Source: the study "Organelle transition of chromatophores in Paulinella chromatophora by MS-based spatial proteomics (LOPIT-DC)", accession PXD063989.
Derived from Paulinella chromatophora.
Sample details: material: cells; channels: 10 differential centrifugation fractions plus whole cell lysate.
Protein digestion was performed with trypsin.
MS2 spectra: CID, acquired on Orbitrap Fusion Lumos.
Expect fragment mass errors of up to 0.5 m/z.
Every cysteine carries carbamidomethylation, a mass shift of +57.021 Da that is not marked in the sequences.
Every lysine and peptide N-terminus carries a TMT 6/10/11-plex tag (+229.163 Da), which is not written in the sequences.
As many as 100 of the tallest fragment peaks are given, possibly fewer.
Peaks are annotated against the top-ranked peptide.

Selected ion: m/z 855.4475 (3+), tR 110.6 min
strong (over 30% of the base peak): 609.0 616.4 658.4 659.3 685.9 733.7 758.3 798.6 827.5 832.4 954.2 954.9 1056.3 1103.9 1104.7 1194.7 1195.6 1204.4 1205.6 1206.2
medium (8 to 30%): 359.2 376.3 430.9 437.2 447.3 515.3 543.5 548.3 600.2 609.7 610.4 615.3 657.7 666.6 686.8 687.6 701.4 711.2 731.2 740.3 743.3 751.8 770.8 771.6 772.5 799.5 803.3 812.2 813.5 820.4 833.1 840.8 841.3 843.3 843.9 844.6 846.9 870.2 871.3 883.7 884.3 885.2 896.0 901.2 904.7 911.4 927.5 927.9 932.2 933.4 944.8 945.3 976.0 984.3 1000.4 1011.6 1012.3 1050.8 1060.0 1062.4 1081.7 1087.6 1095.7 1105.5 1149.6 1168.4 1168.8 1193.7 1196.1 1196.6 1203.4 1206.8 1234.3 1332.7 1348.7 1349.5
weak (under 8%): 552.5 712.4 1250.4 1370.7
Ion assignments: 359.2 -> b1, 376.3 -> y1, 447.3 -> y2, 515.3 -> a3, 548.3 -> y3, 658.4 -> b4, 659.3 -> b4 iso1, 666.6 -> y10++, 685.9 -> b10++, 711.2 -> y4, 712.4 -> y4 iso1, 770.8 -> b12++, 772.5 -> b5, 798.6 -> y5, 827.5 -> b13++, 832.4 -> y13++, 884.3 -> b6-NH3 or b14++, 911.4 -> y6, 927.5 -> b15++, 954.2 -> y15++, 1011.6 -> y16++, 1081.7 -> y8, 1087.6 -> b8-H2O, 1103.9 -> y18++, 1194.7 -> y9, 1195.6 -> y9 iso1, 1370.7 -> b10
Assignment: EALDNEGFQDIGIISYTAK with a sodium ion in place of a proton (+21.982 Da) (unlocalised)
How sure: highly likely
Measured neutral mass: 2563.321 Da